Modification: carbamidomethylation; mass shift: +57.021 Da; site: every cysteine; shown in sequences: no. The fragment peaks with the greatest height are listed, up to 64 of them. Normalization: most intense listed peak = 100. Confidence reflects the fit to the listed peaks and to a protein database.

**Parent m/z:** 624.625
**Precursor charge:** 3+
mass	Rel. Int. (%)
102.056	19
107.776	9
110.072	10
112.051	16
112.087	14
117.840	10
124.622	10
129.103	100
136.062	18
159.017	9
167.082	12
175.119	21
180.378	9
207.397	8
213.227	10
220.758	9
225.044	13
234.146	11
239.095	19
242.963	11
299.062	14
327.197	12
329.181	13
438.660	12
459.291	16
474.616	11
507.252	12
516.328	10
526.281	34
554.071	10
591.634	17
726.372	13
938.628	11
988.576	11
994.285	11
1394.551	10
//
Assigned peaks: nothing assigned
Interpretation: unidentified

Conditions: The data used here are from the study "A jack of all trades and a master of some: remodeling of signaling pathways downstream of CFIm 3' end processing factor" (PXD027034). Taxonomy: Homo sapiens. Experimental condition: material: cultured cells (cell line). Instrument | Q Exactive HF.